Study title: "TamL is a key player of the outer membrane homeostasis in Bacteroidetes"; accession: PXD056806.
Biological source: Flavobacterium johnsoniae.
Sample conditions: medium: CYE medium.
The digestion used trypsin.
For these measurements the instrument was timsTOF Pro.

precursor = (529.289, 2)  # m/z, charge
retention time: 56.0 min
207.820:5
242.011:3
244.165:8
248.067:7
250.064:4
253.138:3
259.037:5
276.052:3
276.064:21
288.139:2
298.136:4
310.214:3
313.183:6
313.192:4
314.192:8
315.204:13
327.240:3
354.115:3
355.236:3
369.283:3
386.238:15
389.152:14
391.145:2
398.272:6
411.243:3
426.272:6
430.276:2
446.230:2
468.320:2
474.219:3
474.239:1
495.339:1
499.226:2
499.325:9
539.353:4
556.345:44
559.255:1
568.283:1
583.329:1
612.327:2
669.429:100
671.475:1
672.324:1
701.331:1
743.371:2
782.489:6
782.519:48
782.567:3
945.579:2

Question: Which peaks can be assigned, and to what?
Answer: {"y2 +PK": 244.165, "y3 +A": 315.204, "y4 +A": 386.238, "y5 +L": 499.325, "y6 +G": 556.345, "y7 +I": 669.429, "y8 +I": 782.519, "b2 +DC(cam)": 276.064, "b3 +I": 389.152, "b5 +IG": 559.255, "b7 +LA": 743.371, "a2": 248.067, "internal IGLA": 355.236}

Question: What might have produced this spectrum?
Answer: DC(cam)IIGLAAPK
ID confidence: near certain

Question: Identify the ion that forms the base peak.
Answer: You are looking at y7 at m/z 669.429, which corresponds to the last 7 residues (IGLAAPK), charge 1+.

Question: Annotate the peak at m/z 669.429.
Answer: Assignment for m/z 669.429: y7, i.e. the last 7 residues (IGLAAPK), charge 1+.

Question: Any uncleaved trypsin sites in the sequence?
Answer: No.